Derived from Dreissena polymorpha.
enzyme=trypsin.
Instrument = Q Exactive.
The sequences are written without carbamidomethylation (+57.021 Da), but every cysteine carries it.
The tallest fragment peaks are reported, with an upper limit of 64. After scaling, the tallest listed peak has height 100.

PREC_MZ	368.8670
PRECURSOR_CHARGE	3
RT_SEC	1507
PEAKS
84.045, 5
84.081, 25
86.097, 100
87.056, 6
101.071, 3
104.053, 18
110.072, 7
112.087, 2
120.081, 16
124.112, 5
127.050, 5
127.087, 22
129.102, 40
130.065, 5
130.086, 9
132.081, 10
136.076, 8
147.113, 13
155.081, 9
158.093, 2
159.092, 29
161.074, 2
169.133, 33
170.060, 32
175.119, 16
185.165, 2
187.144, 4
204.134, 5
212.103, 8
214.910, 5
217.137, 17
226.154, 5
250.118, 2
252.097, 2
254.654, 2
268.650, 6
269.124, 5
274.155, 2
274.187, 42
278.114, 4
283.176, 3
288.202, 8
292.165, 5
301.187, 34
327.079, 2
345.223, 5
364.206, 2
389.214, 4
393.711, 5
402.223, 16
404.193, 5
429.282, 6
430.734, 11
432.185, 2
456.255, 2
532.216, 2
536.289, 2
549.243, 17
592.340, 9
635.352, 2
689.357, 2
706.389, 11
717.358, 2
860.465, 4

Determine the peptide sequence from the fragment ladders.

For the precursor at m/z 368.8670 in charge state 3+, the neutral mass is 1103.579 Da.

Reading from the C-terminal end, the y series starts at water plus a proton (19.018):
y1 147.113: +128.095 = K
y2 204.134: +57.021 = G
y3 301.187: +97.053 = P
y4 429.282: +128.095 = K
y5 592.340: +163.058 = Y
y6 706.389: +114.049 = N
y8 860.465: +154.076 = a gap that fits G + P (order open)
MH+ exceeds the last y ion by 244.12, corresponding to a gap that fits F + P, or L/I + M (order open)

Partial sequence: <gap 244.12><gap 154.076>NYKPGK.

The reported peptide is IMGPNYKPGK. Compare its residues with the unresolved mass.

244.12: IM, 244.125 by calculation
154.076: GP, 154.074 by calculation
Calculated mass 1103.580 Da; observed 1103.579 Da.

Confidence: 0.99
Matched peaks:
- 147.113: y1
- 204.134: y2
- 301.187: y3
- 429.282: y4
- 592.340: y5
- 706.389: y6
- 402.223: y7^2+
- 860.465: y8
- 430.734: y8^2+
- 129.102: y1-H2O
- 130.086: y1-NH3
- 283.176: y3-H2O
- 689.357: y6-NH3
- 393.711: y7-NH3^2+
- 217.137: a2
- 274.155: a3
- 269.124: int(GPN)
- 432.185: int(GPNY)
- 84.081: imm K-NH3
- 86.097: imm L/I
- 87.056: imm N
- 104.053: imm M
- 136.076: imm Y